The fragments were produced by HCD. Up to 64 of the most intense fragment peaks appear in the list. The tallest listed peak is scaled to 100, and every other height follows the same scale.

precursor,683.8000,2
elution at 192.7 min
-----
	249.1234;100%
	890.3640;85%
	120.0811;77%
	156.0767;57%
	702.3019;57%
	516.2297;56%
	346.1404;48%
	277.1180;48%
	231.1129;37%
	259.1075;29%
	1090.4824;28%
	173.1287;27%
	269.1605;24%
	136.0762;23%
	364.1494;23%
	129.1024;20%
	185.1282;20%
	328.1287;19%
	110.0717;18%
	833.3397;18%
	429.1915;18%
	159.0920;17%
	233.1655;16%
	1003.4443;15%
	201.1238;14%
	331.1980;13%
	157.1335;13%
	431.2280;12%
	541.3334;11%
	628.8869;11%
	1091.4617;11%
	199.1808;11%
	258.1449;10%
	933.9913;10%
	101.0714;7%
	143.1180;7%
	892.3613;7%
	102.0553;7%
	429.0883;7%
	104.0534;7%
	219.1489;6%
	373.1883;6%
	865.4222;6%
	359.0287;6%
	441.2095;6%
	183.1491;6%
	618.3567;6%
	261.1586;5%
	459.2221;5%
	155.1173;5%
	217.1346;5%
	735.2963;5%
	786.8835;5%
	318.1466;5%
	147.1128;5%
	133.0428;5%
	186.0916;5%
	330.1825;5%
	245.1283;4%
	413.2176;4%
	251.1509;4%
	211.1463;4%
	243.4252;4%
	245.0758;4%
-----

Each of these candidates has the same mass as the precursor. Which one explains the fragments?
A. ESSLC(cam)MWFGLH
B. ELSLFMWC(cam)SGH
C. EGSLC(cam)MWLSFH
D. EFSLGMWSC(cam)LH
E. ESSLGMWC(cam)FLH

Candidate D: EFSLGMWSC(cam)LH.

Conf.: firm, 99%
What each peak is: 156.0767 [y(1) +H] | 269.1605 [y(2) +L] | 429.1915 [y(3) +C(cam)] | 702.3019 [y(5) +WS] | 833.3397 [y(6) +M] | 890.3640 [y(7) +G] | 1003.4443 [y(8) +L] | 1090.4824 [y(9) +S] | 277.1180 [b(2) +EF] | 364.1494 [b(3) +S] | 251.1509 [y(2)-H2O] | 259.1075 [b(2)-H2O] | 346.1404 [b(3)-H2O] | 459.2221 [b(4)-H2O] | 102.0553 [a(1)] | 249.1234 [a(2)] | 173.1287 [SL-CO internal] | 201.1238 [SL internal] | 258.1449 [SLG internal] | 104.0534 [imm. M] | 110.0717 [imm. H] | 120.0811 [imm. F] | 133.0428 [imm. C(cam)] | 159.0920 [imm. W]